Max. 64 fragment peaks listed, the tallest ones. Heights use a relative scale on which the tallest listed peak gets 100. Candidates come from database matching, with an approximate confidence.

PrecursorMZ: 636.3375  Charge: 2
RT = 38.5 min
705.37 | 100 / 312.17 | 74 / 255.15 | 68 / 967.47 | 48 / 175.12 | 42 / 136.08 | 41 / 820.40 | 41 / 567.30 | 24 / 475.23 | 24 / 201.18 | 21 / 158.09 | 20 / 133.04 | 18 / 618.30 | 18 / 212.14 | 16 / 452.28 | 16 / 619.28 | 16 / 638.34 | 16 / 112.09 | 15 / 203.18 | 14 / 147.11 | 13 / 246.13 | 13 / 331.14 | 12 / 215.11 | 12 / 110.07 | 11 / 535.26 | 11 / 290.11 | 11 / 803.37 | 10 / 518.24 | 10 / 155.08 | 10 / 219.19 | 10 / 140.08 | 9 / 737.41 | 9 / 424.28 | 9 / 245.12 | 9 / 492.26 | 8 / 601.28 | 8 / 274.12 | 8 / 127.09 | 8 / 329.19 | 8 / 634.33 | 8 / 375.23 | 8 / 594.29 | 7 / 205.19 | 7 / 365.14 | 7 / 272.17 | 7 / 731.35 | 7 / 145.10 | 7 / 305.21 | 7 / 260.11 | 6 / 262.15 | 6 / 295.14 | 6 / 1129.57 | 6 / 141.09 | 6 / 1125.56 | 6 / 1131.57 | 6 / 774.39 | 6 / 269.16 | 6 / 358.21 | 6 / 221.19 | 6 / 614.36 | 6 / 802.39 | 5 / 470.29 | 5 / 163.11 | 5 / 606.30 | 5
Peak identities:
705.37 → y6
175.12 → y1
820.40 → y7
567.30 → b2
158.09 → y1-NH3
133.04 → imm. C(cam)
452.28 → b1
638.34 → b3
112.09 → imm. R-NH3
331.14 → AVC(cam) internal
535.26 → y4
803.37 → y7-NH3
518.24 → y4-NH3
737.41 → b4
424.28 → a1
245.12 → y2-NH3
634.33 → y5
375.23 → y3
305.21 → intact tag
262.15 → y2
358.21 → y3-NH3
802.39 → y7-H2O
Sequence: (itraq8)-FN(deam)AVC(cam)LSR, firm, 99%
PTMs: an iTRAQ 8-plex tag on the N-terminus, deamidation on N2 and carbamidomethylation on C5
Chemical formula: C48[13C]7H90N15[15N]O16S
Intensity explained: 41%
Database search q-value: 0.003
Protein: Agrin (AGRN, A0A452DTQ8)
Residues: 403-410
Protein's organism: Capra hircus
Measured neutral mass: 1270.660 Da

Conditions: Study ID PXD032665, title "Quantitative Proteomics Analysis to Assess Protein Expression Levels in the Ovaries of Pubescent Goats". Organism: Capra hircus. Enzyme used for proteolysis: trypsin. Run on Q Exactive HF.